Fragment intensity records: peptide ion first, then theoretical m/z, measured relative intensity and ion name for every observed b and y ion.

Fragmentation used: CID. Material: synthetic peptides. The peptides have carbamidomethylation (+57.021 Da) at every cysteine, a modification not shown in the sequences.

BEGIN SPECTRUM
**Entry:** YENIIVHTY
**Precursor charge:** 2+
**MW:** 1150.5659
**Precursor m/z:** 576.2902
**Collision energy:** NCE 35
#1 [182.081, 24] = y_1
#2 [260.132, 1] = y_4^2
#3 [283.129, 74] = y_2
#4 [293.113, 416] = b_2
#5 [373.216, 1] = y_6^2
#6 [407.156, 285] = b_3
#7 [420.188, 381] = y_3
#8 [435.229, 14] = b_7^2
#9 [485.753, 154] = b_8^2
#10 [494.759, 380] = y_8^2
#11 [519.256, 370] = y_4
#12 [520.240, 475] = b_4
#13 [632.340, 1000] = y_5
#14 [633.324, 427] = b_5
#15 [732.393, 169] = b_6
#16 [745.424, 196] = y_6
#17 [859.467, 887] = y_7
#18 [869.452, 104] = b_7
#19 [970.499, 60] = b_8
#20 [988.510, 44] = y_8
END SPECTRUM

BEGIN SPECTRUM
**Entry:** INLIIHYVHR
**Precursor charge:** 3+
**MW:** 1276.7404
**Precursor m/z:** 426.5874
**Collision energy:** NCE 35
#1 [156.593, 1] = y_2^2
#2 [175.119, 8] = y_1
#3 [206.127, 1] = y_3^2
#4 [228.134, 133] = b_2
#5 [287.658, 6] = y_4^2
#6 [312.178, 13] = y_2
#7 [341.218, 47] = b_3
#8 [352.726, 11] = b_6^2
#9 [356.188, 51] = y_5^2
#10 [412.730, 285] = y_6^2
#11 [434.258, 2] = b_7^2
#12 [454.302, 11] = b_4
#13 [483.792, 2] = b_8^2
#14 [525.814, 1000] = y_8^2
#15 [552.322, 12] = b_9^2
#16 [567.386, 3] = b_5
#17 [574.310, 194] = y_4
#18 [582.835, 373] = y_9^2
#19 [704.445, 4] = b_6
#20 [711.369, 11] = y_5
#21 [824.453, 7] = y_6
#22 [867.509, 1] = b_7
#23 [937.537, 1] = y_7
#24 [966.577, 1] = b_8
END SPECTRUM

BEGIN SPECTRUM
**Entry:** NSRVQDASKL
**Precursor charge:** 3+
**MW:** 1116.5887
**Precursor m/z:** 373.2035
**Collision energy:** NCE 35
#1 [132.102, 42] = y_1
#2 [174.118, 69] = y_3^2
#3 [179.595, 25] = b_3^2
#4 [202.082, 93] = b_2
#5 [209.637, 38] = y_4^2
#6 [229.130, 100] = b_4^2
#7 [260.197, 33] = y_2
#8 [267.150, 136] = y_5^2
#9 [293.159, 235] = b_5^2
#10 [331.179, 111] = y_6^2
#11 [347.229, 516] = y_3
#12 [350.672, 157] = b_6^2
#13 [358.183, 128] = b_3
#14 [380.714, 93] = y_7^2
#15 [386.191, 48] = b_7^2
#16 [418.266, 352] = y_4
#17 [429.707, 5] = b_8^2
#18 [457.252, 106] = b_4
#19 [458.764, 602] = y_8^2
#20 [493.754, 205] = b_9^2
#21 [502.280, 1000] = y_9^2
#22 [533.293, 947] = y_5
#23 [585.310, 25] = b_5
#24 [661.352, 44] = y_6
#25 [700.337, 5] = b_6
#26 [760.420, 18] = y_7
#27 [771.374, 3] = b_7
#28 [858.406, 10] = b_8
END SPECTRUM

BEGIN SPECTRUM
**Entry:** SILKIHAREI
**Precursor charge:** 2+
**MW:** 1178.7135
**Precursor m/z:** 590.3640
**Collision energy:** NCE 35
#1 [201.123, 95] = b_2
#2 [261.145, 84] = y_2
#3 [278.197, 18] = b_5^2
#4 [313.174, 70] = y_5^2
#5 [314.207, 151] = b_3
#6 [382.245, 17] = b_7^2
#7 [417.246, 124] = y_3
#8 [433.764, 529] = y_7^2
#9 [442.302, 113] = b_4
#10 [460.295, 210] = b_8^2
#11 [488.283, 281] = y_4
#12 [490.306, 658] = y_8^2
#13 [524.817, 681] = b_9^2
#14 [546.848, 236] = y_9^2
#15 [555.386, 493] = b_5
#16 [625.342, 1000] = y_5
#17 [692.445, 123] = b_6
#18 [738.426, 960] = y_6
#19 [763.482, 108] = b_7
#20 [866.521, 228] = y_7
#21 [919.584, 34] = b_8
#22 [979.605, 162] = y_8
#23 [1048.626, 23] = b_9
END SPECTRUM

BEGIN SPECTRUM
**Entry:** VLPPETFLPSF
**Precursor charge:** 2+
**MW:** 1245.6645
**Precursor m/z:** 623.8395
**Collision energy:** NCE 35
#1 [213.160, 27] = b_2
#2 [253.118, 72] = y_2
#3 [310.213, 8] = b_3
#4 [350.171, 833] = y_3
#5 [407.265, 13] = b_4
#6 [463.255, 410] = y_4
#7 [536.308, 64] = b_5
#8 [610.324, 102] = y_5
#9 [637.356, 70] = b_6
#10 [711.371, 66] = y_6
#11 [784.424, 416] = b_7
#12 [840.414, 4] = y_7
#13 [897.508, 1000] = b_8
#14 [937.467, 7] = y_8
#15 [994.561, 20] = b_9
#16 [1034.519, 76] = y_9
#17 [1081.593, 69] = b_10
END SPECTRUM

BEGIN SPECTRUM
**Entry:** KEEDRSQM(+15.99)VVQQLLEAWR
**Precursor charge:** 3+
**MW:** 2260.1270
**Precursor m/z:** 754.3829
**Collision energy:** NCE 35
#1 [258.145, 24] = b_2
#2 [281.143, 5] = y_4^2
#3 [361.198, 78] = y_2
#4 [373.177, 9] = b_6^2
#5 [387.187, 27] = b_3
#6 [394.227, 8] = y_6^2
#7 [432.235, 266] = y_3
#8 [437.207, 17] = b_7^2
#9 [458.256, 26] = y_7^2
#10 [502.214, 193] = b_4
#11 [510.724, 72] = b_8^2
#12 [522.285, 49] = y_8^2
#13 [560.259, 381] = b_9^2
#14 [561.278, 496] = y_4
#15 [609.793, 648] = b_10^2
#16 [621.354, 37] = y_10^2
#17 [658.315, 112] = b_5
#18 [673.822, 296] = b_11^2
#19 [674.362, 1000] = y_5
#20 [737.851, 358] = b_12^2
#21 [745.348, 259] = b_6
#22 [787.446, 494] = y_6
#23 [794.393, 354] = b_13^2
#24 [802.417, 27] = y_13^2
#25 [850.935, 380] = b_14^2
#26 [873.406, 76] = b_7
#27 [880.467, 297] = y_14^2
#28 [915.457, 760] = b_15^2
#29 [915.505, 760] = y_7
#30 [937.981, 131] = y_15^2
#31 [950.975, 206] = b_16^2
#32 [1002.502, 363] = y_16^2
#33 [1020.441, 61] = b_8
#34 [1043.563, 838] = y_8
#35 [1067.023, 980] = y_17^2
#36 [1119.510, 84] = b_9
#37 [1142.632, 214] = y_9
#38 [1218.578, 111] = b_10
#39 [1241.700, 42] = y_10
#40 [1346.637, 29] = b_11
#41 [1388.735, 13] = y_11
#42 [1474.695, 3] = b_12
#43 [1516.794, 1] = y_12
#44 [1587.780, 4] = b_13
#45 [1603.826, 1] = y_13
END SPECTRUM

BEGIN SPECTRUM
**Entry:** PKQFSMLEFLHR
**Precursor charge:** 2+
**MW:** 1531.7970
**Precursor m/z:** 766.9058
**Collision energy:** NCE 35
#1 [226.155, 212] = b_2
#2 [312.178, 174] = y_2
#3 [354.214, 218] = b_3
#4 [360.181, 10] = b_6^2
#5 [425.262, 287] = y_3
#6 [473.252, 34] = y_7^2
#7 [481.244, 1000] = b_8^2
#8 [501.282, 209] = b_4
#9 [572.330, 729] = y_4
#10 [588.314, 77] = b_5
#11 [590.303, 213] = y_9^2
#12 [611.320, 276] = b_10^2
#13 [654.332, 776] = y_10^2
#14 [701.373, 640] = y_5
#15 [718.379, 993] = y_11^2
#16 [719.354, 697] = b_6
#17 [814.457, 290] = y_6
#18 [832.439, 288] = b_7
#19 [945.497, 244] = y_7
#20 [961.481, 282] = b_8
#21 [1032.530, 649] = y_8
#22 [1108.550, 140] = b_9
#23 [1179.598, 728] = y_9
#24 [1221.634, 255] = b_10
#25 [1307.656, 473] = y_10
#26 [1358.693, 232] = b_11
END SPECTRUM

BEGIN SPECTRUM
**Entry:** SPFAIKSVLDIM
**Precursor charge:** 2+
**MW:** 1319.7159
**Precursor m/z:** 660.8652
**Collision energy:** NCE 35
#1 [185.092, 1] = b_2
#2 [263.142, 83] = y_2
#3 [332.160, 43] = b_3
#4 [366.208, 5] = b_7^2
#5 [378.169, 34] = y_3
#6 [403.198, 124] = b_4
#7 [403.228, 124] = y_7^2
#8 [472.284, 19] = b_9^2
#9 [491.253, 67] = y_4
#10 [495.289, 6] = y_9^2
#11 [516.282, 319] = b_5
#12 [529.798, 358] = b_10^2
#13 [586.340, 1000] = b_11^2
#14 [590.322, 20] = y_5
#15 [617.349, 36] = y_11^2
#16 [644.377, 93] = b_6
#17 [677.354, 17] = y_6
#18 [731.409, 26] = b_7
#19 [805.449, 136] = y_7
#20 [830.477, 114] = b_8
#21 [918.533, 103] = y_8
#22 [943.561, 234] = b_9
#23 [989.570, 44] = y_9
#24 [1058.588, 473] = b_10
#25 [1136.638, 25] = y_10
#26 [1171.672, 154] = b_11
END SPECTRUM

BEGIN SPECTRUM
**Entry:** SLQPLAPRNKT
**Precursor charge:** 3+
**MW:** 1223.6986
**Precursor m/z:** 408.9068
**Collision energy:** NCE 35
#1 [120.066, 1] = y_1
#2 [201.123, 187] = b_2
#3 [248.160, 1] = y_2
#4 [259.656, 1] = y_4^2
#5 [308.182, 24] = y_5^2
#6 [329.182, 75] = b_3
#7 [343.701, 35] = y_6^2
#8 [400.243, 26] = y_7^2
#9 [426.235, 1] = b_4
#10 [448.769, 1000] = y_8^2
#11 [512.799, 886] = y_9^2
#12 [518.305, 1] = y_4
#13 [539.319, 6] = b_5
#14 [553.327, 9] = b_10^2
#15 [569.341, 6] = y_10^2
#16 [610.356, 1] = b_6
#17 [615.357, 4] = y_5
#18 [686.394, 4] = y_6
#19 [799.478, 1] = y_7
#20 [863.510, 1] = b_8
#21 [896.531, 1] = y_8
END SPECTRUM

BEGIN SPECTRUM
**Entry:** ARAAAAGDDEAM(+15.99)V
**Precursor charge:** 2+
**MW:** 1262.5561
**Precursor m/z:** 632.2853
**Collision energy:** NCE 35
#1 [228.146, 17] = b_2
#2 [265.122, 114] = y_2
#3 [285.161, 8] = b_7^2
#4 [299.183, 12] = b_3
#5 [336.159, 53] = y_3
#6 [370.220, 58] = b_4
#7 [400.188, 3] = b_9^2
#8 [441.257, 130] = b_5
#9 [464.710, 21] = b_10^2
#10 [465.201, 16] = y_4
#11 [500.228, 109] = b_11^2
#12 [512.294, 151] = b_6
#13 [569.315, 30] = b_7
#14 [573.746, 1000] = b_12^2
#15 [580.228, 30] = y_5
#16 [596.767, 2] = y_12^2
#17 [684.342, 81] = b_8
#18 [695.255, 13] = y_6
#19 [752.277, 100] = y_7
#20 [799.369, 71] = b_9
#21 [823.314, 111] = y_8
#22 [894.351, 68] = y_9
#23 [928.412, 173] = b_10
#24 [965.388, 9] = y_10
#25 [999.449, 406] = b_11
#26 [1036.425, 30] = y_11
#27 [1146.484, 19] = b_12
END SPECTRUM